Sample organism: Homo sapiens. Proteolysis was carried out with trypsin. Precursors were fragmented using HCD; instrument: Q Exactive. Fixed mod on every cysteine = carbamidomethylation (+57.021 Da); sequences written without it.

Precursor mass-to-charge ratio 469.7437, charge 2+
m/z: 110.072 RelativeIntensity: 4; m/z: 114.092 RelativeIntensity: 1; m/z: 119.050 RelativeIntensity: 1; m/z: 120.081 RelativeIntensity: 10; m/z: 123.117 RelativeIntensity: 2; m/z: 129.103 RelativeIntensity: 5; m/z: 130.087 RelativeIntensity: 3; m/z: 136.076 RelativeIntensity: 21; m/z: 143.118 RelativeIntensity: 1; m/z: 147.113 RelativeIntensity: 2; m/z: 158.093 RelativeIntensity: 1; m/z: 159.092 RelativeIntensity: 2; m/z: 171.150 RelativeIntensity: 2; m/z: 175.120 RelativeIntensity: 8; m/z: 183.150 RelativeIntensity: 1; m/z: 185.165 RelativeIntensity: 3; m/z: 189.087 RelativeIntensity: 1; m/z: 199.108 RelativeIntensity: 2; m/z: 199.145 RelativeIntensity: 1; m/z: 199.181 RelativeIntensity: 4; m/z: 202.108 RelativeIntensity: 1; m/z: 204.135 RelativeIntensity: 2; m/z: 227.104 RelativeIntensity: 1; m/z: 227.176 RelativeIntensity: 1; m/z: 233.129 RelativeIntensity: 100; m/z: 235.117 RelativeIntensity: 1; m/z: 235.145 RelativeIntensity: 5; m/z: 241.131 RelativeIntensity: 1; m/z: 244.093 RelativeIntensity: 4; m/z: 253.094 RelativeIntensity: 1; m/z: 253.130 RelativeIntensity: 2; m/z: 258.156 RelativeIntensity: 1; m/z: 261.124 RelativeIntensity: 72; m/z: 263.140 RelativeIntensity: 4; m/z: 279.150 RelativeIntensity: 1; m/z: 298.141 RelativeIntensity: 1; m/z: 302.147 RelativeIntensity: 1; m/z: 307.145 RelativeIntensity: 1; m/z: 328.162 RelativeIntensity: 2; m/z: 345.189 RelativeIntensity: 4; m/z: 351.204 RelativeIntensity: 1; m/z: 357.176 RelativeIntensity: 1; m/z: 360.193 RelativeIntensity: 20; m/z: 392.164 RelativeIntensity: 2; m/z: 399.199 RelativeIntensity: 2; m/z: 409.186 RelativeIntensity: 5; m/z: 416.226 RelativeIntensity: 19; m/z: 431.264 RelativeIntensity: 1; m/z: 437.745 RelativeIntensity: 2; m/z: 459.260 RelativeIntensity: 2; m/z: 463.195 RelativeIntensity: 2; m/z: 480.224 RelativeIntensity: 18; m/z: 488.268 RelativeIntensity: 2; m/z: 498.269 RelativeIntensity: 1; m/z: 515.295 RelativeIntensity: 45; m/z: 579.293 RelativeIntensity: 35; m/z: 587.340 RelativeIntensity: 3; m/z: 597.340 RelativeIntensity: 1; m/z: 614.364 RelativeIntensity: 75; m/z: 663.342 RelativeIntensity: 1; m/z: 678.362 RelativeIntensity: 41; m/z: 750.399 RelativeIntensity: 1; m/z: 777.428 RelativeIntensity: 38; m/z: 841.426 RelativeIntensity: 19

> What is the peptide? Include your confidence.
PYVVASM[Oxidation]R
Conf.: 99%

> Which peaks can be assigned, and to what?
175.120: y1
409.186: y3
480.224: y4
579.293: y5
678.362: y6
841.426: y7
261.124: b2
360.193: b3
459.260: b4
158.093: y1-NH3
258.156: y2-CH4SO
345.189: y3-CH4SO
392.164: y3-NH3
416.226: y4-CH4SO
463.195: y4-NH3
515.295: y5-CH4SO
614.364: y6-CH4SO
777.428: y7-CH4SO
233.129: a2
431.264: a4
437.745: p-CH4SO++
171.150: int(VV-CO)
199.145: int(VV)
235.145: int(YV-CO)
263.140: int(YV)
136.076: immonium Y

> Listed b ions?
b2, b3 and b4.

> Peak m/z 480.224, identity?
m/z 480.224 is assigned as y4, that is, the last 4 residues (ASMR), charge 1+.

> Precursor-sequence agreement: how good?
m/z calculated: 469.7418. Resulting error: +3.9 ppm.